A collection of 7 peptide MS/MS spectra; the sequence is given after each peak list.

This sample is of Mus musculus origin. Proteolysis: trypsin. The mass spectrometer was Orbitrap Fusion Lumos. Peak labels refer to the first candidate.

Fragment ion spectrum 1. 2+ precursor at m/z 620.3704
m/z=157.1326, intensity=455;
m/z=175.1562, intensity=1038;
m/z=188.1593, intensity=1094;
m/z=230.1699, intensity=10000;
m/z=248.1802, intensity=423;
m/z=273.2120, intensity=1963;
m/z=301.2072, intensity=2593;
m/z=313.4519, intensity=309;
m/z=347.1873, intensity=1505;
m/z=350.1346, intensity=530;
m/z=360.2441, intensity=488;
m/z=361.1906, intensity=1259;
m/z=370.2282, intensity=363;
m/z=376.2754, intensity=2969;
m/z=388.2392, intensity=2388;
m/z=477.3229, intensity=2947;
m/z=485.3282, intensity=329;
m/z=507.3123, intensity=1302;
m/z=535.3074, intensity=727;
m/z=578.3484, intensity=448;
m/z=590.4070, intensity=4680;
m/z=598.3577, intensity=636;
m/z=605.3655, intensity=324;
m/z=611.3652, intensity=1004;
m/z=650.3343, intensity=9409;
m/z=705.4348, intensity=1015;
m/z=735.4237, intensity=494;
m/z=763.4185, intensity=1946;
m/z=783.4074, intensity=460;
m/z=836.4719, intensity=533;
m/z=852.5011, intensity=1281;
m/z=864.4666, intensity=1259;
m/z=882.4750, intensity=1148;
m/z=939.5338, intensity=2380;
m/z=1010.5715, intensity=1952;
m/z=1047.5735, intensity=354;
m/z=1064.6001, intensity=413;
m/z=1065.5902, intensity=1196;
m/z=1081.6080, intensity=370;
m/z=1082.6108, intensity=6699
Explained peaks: 376.2754: y1 +K[TMT6plex]; 477.3229: y2 +T; 590.4070: y3 +L; 705.4348: y4 +D; 852.5011: y5 +F; 939.5338: y6 +S; 301.2072: b1 +[TMT6plex]-A; 388.2392: b2 +S; 535.3074: b3 +F; 650.3343: b4 +D; 763.4185: b5 +L; 864.4666: b6 +T; 370.2282: b2-18; 273.2120: a1; 360.2441: a2; 507.3123: a3; 735.4237: a5; 836.4719: a6; 611.3652: prec-18^2; 350.1346: SFD internal; 230.1699: tag ion
Peptide call: [TMT6plex]-ASFDLTK[TMT6plex], 0.99
Modifications: a TMT 6/10/11-plex tag on the N-terminus and a TMT 6/10/11-plex tag on K7
Elemental formula: C51[13C]8H96N10[15N]2O16
Backbone bonds with an ion: 6 of 6
Protein's organism: Mus musculus
Observed mass: 1238.726 Da

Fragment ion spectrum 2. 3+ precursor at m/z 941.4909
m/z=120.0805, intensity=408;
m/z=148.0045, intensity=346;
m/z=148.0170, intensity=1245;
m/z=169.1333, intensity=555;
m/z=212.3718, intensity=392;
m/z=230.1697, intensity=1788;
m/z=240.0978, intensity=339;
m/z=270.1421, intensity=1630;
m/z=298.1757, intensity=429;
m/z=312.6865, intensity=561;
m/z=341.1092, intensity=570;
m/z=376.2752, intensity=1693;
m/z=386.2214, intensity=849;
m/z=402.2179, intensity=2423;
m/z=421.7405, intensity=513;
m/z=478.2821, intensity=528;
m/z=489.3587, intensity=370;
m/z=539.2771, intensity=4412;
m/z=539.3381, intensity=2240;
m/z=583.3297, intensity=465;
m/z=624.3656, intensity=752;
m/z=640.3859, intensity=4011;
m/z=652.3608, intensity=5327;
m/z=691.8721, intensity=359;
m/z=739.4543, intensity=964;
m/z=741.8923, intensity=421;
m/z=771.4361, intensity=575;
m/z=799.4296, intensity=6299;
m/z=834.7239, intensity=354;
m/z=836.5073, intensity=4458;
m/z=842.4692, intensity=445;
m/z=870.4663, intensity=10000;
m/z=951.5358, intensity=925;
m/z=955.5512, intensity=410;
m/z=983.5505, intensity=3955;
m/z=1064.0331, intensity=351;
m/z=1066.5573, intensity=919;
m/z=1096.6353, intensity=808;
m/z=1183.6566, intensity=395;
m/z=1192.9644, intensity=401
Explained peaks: 376.2752: y1 +K[TMT6plex]; 539.3381: y2 +Y; 640.3859: y3 +T; 739.4543: y4 +V; 836.5073: y5 +P; 951.5358: y6 +D; 1066.5573: y7 +D; 402.2179: b2 +[TMT6plex]-GD; 539.2771: b3 +H; 270.1421: b3^2; 652.3608: b4 +L; 799.4296: b5 +F; 870.4663: b6 +A; 983.5505: b7 +L; 1096.6353: b8 +L; 1183.6566: b9 +S; 583.3297: b9-18^2; 741.8923: b12-18^2; 624.3656: a4; 771.4361: a5; 842.4692: a6; 955.5512: a7; 298.1757: PVT internal; 120.0805: Imm-F; 230.1697: tag ion
Peptide call: [TMT6plex]-GDHLFALLSSETQQDDPVTYK[TMT6plex], 0.99
Modifications: a TMT 6/10/11-plex tag on the N-terminus and a TMT 6/10/11-plex tag on K21
Elemental formula: C120[13C]8H198N28[15N]2O41
Backbone bonds with an ion: 15 of 20
Protein's organism: Mus musculus
Observed mass: 2821.451 Da

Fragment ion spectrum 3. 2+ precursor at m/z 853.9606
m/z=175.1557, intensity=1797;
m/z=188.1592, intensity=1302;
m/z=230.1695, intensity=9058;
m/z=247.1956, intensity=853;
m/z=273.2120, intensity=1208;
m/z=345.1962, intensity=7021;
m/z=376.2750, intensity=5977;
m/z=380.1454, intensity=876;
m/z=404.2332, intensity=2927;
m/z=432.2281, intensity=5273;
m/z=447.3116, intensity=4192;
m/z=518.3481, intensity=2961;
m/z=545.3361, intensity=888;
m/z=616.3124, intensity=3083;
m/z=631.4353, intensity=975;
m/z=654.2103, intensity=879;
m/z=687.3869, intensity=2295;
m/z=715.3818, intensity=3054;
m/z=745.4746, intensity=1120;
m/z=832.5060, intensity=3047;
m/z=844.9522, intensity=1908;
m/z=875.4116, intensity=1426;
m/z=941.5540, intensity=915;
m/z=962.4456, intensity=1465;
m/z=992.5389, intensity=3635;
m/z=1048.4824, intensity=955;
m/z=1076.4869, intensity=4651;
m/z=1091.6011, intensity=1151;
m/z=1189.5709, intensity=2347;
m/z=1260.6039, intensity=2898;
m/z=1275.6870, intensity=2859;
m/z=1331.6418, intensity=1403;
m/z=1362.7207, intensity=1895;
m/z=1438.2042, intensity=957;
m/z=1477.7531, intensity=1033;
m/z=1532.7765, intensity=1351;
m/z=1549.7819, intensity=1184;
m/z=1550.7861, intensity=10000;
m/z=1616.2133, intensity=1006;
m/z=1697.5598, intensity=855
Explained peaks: 376.2750: y1 +K[TMT6plex]; 447.3116: y2 +A; 518.3481: y3 +A; 631.4353: y4 +L; 745.4746: y5 +N; 832.5060: y6 +S; 992.5389: y7 +C[Carbamidomethyl]; 1091.6011: y8 +V; 1275.6870: y10 +PS; 1362.7207: y11 +S; 345.1962: b1 +[TMT6plex]-D; 432.2281: b2 +S; 616.3124: b4 +PS; 715.3818: b5 +V; 875.4116: b6 +C[Carbamidomethyl]; 962.4456: b7 +S; 1076.4869: b8 +N; 1189.5709: b9 +L; 1260.6039: b10 +A; 1331.6418: b11 +A; 404.2332: a2; 687.3869: a5; 844.9522: prec-18^2; 230.1695: tag ion
Peptide call: [TMT6plex]-DSPSVC[Carbamidomethyl]SNLAAK[TMT6plex], 0.99
Modifications: a TMT 6/10/11-plex tag on the N-terminus, carbamidomethylation on C6 and a TMT 6/10/11-plex tag on K12
Elemental formula: C66[13C]8H125N17[15N]2O24S
Backbone bonds with an ion: 10 of 11
Observed mass: 1705.907 Da

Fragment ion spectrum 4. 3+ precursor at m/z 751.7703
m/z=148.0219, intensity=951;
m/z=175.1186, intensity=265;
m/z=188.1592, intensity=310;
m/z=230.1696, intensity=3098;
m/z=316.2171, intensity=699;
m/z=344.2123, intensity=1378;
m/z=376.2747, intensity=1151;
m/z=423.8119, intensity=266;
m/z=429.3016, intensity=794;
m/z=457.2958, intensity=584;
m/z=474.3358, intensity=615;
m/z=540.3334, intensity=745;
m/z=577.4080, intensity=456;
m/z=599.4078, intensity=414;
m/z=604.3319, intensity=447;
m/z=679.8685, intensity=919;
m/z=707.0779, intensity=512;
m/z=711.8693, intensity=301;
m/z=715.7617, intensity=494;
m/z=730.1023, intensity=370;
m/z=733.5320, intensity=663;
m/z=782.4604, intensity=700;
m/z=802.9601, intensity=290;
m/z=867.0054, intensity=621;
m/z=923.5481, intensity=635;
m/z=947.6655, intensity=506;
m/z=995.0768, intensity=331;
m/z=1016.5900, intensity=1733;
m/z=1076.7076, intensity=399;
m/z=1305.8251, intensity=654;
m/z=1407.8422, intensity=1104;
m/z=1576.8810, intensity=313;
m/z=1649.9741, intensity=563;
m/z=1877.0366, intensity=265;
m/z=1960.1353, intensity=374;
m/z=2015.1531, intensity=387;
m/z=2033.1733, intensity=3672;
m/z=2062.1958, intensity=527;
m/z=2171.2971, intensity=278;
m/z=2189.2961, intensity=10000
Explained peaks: 376.2747: y1 +K[TMT6plex]; 733.5320: y2 +K[TMT6plex]; 423.8119: y3^2 +I; 947.6655: y4 +T; 474.3358: y4^2; 1076.7076: y5 +E; 1407.8422: y8 +TTE; 1649.9741: y10 +IE; 344.2123: b1 +[TMT6plex]-N; 457.2958: b2 +L; 604.3319: b3 +M[Oxidation]; 540.3334: b3-64; 782.4604: b5-64; 316.2171: a1; 429.3016: a2; 230.1696: tag ion
Peptide call: [TMT6plex]-NLM[Oxidation]IETTEETIK[TMT6plex]K[TMT6plex], 0.99
Modifications: a TMT 6/10/11-plex tag on the N-terminus, oxidation on M3, a TMT 6/10/11-plex tag on K12 and a TMT 6/10/11-plex tag on K13
Elemental formula: C90[13C]12H176N19[15N]3O31S
Backbone bonds with an ion: 9 of 12
Protein's organism: Mus musculus
Observed mass: 2252.289 Da

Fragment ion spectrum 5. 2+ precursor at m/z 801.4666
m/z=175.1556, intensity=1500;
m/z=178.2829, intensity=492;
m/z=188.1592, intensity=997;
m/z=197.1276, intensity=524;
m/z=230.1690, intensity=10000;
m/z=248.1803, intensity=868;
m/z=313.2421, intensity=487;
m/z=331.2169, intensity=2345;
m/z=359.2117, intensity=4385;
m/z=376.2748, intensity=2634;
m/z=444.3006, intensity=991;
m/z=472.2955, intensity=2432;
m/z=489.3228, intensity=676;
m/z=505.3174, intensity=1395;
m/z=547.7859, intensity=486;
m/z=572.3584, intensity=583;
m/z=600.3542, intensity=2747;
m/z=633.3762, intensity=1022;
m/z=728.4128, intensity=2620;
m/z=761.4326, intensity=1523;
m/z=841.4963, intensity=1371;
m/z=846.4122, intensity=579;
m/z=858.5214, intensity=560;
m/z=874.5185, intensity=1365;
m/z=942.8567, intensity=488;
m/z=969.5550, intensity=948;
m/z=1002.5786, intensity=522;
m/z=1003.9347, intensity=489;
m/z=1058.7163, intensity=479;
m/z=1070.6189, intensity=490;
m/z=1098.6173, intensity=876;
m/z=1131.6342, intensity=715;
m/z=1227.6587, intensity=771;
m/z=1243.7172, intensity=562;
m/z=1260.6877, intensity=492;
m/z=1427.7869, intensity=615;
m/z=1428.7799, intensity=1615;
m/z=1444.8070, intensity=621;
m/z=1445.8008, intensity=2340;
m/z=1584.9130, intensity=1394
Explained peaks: 376.2748: y1 +K[TMT6plex]; 505.3174: y2 +E; 633.3762: y3 +Q; 761.4326: y4 +Q; 874.5185: y5 +L; 1002.5786: y6 +Q; 1243.7172: y8 +LQ; 359.2117: b1 +[TMT6plex]-E; 472.2955: b2 +L; 600.3542: b3 +Q; 728.4128: b4 +Q; 841.4963: b5 +L; 969.5550: b6 +Q; 331.2169: a1; 444.3006: a2; 572.3584: a3; 230.1690: tag ion
Peptide call: [TMT6plex]-ELQQLQQEK[TMT6plex], 0.99
Modifications: a TMT 6/10/11-plex tag on the N-terminus and a TMT 6/10/11-plex tag on K9
Elemental formula: C64[13C]8H122N16[15N]2O22
Backbone bonds with an ion: 8 of 8
Protein's organism: Mus musculus
Observed mass: 1600.919 Da

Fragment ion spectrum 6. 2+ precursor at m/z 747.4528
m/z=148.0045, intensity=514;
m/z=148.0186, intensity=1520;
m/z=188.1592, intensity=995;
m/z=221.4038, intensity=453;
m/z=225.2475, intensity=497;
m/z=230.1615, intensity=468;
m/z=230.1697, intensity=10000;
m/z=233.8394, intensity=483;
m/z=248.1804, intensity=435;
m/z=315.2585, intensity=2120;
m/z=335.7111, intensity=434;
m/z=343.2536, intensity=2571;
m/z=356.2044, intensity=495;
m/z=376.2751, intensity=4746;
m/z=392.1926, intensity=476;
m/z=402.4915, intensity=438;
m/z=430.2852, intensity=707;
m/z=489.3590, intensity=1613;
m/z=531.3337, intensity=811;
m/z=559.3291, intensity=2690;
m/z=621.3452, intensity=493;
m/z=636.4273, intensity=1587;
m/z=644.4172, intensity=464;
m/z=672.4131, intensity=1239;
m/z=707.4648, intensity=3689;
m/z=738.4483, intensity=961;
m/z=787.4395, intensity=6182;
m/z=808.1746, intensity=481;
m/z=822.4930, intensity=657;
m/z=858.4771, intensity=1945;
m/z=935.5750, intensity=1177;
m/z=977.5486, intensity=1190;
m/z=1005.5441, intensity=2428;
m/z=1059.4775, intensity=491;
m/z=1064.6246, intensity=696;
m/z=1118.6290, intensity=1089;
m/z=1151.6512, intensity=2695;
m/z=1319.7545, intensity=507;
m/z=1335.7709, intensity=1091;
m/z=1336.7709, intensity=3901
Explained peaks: 376.2751: y1 +K[TMT6plex]; 489.3590: y2 +L; 636.4273: y3 +F; 707.4648: y4 +A; 822.4930: y5 +D; 935.5750: y6 +L; 1064.6246: y7 +E; 1151.6512: y8 +S; 343.2536: b1 +[TMT6plex]-I; 430.2852: b2 +S; 559.3291: b3 +E; 672.4131: b4 +L; 787.4395: b5 +D; 858.4771: b6 +A; 1005.5441: b7 +F; 1118.6290: b8 +L; 315.2585: a1; 531.3337: a3; 644.4172: a4; 977.5486: a7; 738.4483: prec-18^2; 230.1697: tag ion
Peptide call: [TMT6plex]-ISELDAFLK[TMT6plex], 0.99
Modifications: a TMT 6/10/11-plex tag on the N-terminus and a TMT 6/10/11-plex tag on K9
Elemental formula: C64[13C]8H118N12[15N]2O19
Backbone bonds with an ion: 8 of 8
Protein's organism: Mus musculus
Observed mass: 1492.891 Da

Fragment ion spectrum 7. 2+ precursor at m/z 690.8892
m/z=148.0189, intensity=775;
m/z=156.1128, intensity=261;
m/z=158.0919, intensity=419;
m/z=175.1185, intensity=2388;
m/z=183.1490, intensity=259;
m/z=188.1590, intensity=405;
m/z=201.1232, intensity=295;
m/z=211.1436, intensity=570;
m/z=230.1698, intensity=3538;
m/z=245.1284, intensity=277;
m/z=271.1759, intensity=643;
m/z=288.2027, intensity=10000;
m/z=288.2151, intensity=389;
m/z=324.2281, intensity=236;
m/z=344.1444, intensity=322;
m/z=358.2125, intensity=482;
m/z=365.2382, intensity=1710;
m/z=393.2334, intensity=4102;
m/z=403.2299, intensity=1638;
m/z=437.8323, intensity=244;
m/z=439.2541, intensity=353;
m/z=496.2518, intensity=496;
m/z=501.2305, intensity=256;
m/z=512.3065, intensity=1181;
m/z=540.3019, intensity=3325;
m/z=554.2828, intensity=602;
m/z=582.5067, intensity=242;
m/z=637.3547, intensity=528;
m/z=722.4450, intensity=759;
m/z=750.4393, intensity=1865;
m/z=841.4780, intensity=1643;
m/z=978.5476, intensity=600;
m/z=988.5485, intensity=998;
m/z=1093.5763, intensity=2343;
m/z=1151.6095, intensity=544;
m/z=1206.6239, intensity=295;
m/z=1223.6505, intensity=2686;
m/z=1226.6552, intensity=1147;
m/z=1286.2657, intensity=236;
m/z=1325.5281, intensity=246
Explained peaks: 175.1185: y1 +R; 288.2027: y2 +L; 403.2299: y3 +D; 841.4780: y7; 988.5485: y8 +F; 393.2334: b1 +[TMT6plex]-Y; 540.3019: b2 +F; 637.3547: b3 +P; 750.4393: b4 +I; 978.5476: b6 +ID; 1093.5763: b7 +D; 158.0919: y1-17; 271.1759: y2-17; 501.2305: y4-17; 365.2382: a1; 512.3065: a2; 722.4450: a4; 183.1490: PI-28 internal; 211.1436: PI internal; 245.1284: FP internal; 324.2281: PII internal; 344.1444: IDD internal; 358.2125: FPI internal; 439.2541: PIID internal; 554.2828: PIIDD internal; 230.1698: tag ion
Peptide call: [TMT6plex]-YFPIIDDLR, 0.99
Modifications: a TMT 6/10/11-plex tag on the N-terminus
Elemental formula: C63[13C]4H102N13[15N]O17
Backbone bonds with an ion: 7 of 8
Protein's organism: Mus musculus
Observed mass: 1379.764 Da